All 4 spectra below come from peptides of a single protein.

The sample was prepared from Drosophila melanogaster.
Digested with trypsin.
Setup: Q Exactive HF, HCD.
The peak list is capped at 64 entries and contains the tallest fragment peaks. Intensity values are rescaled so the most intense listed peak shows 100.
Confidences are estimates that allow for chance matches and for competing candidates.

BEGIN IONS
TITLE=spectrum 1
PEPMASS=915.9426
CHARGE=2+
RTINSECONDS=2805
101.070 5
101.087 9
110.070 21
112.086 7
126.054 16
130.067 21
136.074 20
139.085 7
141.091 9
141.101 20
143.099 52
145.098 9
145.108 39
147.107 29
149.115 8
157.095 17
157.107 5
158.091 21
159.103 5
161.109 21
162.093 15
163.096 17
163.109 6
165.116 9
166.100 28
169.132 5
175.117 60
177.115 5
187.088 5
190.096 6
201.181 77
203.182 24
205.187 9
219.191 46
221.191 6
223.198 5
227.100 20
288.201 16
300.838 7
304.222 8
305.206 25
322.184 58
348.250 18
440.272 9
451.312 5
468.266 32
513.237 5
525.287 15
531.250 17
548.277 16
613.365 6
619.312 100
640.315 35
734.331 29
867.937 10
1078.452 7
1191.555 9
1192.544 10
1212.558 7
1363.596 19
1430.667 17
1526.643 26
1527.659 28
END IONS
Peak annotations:
y1 +R 175.117
y2 +F 322.184
y4 +PE 548.277
y5 +A 619.312
y6 +D 734.331
y9 +TQD 1078.452
y10 +I 1191.555
y12 +GD 1363.596
b1 +(+304.21)-Y 468.266
b2 +G 525.287
b3 +D 640.315
b8 1212.558
y1-H2O 157.107
y1-NH3 158.091
y4-NH3 531.250
a1 440.272
imm. Q 101.070
imm. R-NH3 112.086
imm. Y 136.074
cleaved tag 305.206
Suggested sequence: (+304.21)-YGDITQDDAPEFR
Assignment confidence: 99%
Competing matches: n/a

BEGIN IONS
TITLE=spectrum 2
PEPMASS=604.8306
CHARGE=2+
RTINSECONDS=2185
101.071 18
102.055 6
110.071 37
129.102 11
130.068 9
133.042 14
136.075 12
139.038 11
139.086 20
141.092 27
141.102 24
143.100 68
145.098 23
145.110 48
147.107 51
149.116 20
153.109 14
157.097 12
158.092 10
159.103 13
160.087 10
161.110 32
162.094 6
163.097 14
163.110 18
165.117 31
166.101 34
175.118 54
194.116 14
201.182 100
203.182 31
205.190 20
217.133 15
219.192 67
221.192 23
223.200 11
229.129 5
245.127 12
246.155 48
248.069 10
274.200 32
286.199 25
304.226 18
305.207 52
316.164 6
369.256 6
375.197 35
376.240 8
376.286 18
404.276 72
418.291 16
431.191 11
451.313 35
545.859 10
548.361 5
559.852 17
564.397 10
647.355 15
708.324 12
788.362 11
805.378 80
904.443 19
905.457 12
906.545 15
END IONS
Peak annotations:
y1 +R 175.118
y2 +A 246.155
y3 +E 375.197
y6 +FAD 708.324
y7 +P 805.378
b1 +(+304.21)-V 404.276
y1-NH3 158.092
y2-NH3 229.129
a1 376.286
internal PFA 316.164
internal PFAD 431.191
imm. E 102.055
Suggested sequence: (+304.21)-VPFADEAR
Assignment confidence: 99%
Competing matches: n/a

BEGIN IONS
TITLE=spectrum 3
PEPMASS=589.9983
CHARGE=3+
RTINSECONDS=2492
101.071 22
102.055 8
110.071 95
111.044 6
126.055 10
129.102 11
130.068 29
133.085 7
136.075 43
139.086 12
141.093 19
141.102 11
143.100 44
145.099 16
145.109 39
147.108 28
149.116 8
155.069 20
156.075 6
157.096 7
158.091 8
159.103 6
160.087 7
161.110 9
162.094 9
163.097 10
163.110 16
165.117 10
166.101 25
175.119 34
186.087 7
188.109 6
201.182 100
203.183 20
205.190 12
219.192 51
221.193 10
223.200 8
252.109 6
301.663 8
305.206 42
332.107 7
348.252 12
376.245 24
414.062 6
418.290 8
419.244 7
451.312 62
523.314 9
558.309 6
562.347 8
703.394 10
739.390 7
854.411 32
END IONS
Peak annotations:
y1 +K(+304.21) 451.312
b1 +(+304.21)-A 376.245
b2 +F 523.314
b4 +SE 739.390
b5 +D 854.411
a1 348.252
internal SED 332.107
imm. E 102.055
imm. H 110.071
Suggested sequence: (+304.21)-AFSEDVLNHK(+304.21)
Assignment confidence: 98%
Competing matches: n/a

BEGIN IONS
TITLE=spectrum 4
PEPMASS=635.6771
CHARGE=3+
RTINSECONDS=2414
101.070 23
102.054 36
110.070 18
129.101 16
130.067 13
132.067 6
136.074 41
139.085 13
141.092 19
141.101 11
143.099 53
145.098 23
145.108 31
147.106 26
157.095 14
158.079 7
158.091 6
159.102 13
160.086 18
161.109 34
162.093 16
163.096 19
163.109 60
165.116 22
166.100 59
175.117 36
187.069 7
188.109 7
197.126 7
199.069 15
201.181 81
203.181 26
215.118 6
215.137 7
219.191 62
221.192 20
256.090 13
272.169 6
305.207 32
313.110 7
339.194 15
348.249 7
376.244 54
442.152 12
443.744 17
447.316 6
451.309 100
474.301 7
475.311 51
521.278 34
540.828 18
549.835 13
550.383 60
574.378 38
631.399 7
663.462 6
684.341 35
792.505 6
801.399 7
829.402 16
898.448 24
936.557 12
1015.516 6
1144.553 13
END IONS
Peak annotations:
y1 +K(+304.21) 451.309
y2 +V 550.383
y3 +I 663.462
y4 +E 792.505
b1 +(+304.21)-A 376.244
b2 +V 475.311
b3 +V 574.378
b4 +G 631.399
b8-H3PO4 1015.516
b9-H3PO4 1144.553
a1 348.249
a2 447.316
imm. E 102.054
cleaved tag 305.207
Suggested sequence: (+304.21)-AVVGT(+79.97)DGEEIVK(+304.21)
Assignment confidence: 99%
Competing matches: n/a

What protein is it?
Staphylococcal nuclease domain-containing protein 1 (Tudor-SN, Q9W0S7).

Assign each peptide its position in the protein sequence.
VPFADEAR (247-254), AVVGTDGEEIVK (386-397), AFSEDVLNHK (834-843), YGDITQDDAPEFR (914-926).

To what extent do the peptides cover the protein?
Coverage by residue: 43 of 926 (5%).